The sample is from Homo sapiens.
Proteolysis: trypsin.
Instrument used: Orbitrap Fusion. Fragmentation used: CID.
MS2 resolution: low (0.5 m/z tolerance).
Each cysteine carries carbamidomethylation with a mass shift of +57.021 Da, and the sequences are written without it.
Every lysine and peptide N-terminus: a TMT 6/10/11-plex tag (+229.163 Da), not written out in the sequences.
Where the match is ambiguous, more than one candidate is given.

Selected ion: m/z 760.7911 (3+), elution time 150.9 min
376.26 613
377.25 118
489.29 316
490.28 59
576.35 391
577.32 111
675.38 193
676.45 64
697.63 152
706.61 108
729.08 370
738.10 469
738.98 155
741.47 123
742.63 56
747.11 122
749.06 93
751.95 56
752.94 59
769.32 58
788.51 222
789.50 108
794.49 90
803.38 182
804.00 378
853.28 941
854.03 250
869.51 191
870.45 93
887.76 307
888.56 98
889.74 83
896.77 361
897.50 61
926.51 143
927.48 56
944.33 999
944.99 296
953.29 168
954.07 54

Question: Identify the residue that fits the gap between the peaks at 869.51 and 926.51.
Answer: It works out to 57.00, which fits glycine (G) (residue mass 57.02).

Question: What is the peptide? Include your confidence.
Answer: {"EVIAVQGPPDGTVLVSIK": "99%"}

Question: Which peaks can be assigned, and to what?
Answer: y1 (376.26), y1 iso1 (377.25), y2 (489.29), y2 iso1 (490.28), y3 (576.35), y3 iso1 (577.32), y4 (675.38), y4 iso1 (676.45), b12++ or y12-H2O++ (697.63), y12++ (706.61), b13-H2O++ (738.10), b5 (741.47), b5 iso1 (742.63), b13++ (747.11), y5 (788.51), y5 iso1 (789.50), b14-H2O++ (794.49), b14++ (803.38), b15++ (853.28), b6 (869.51), b6 iso1 (870.45), y6 or b16-H2O++ (887.76), b16++ (896.77), b7 (926.51), b7 iso1 (927.48)

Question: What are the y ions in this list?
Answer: y1, y2, y3, y4, y5 and y12.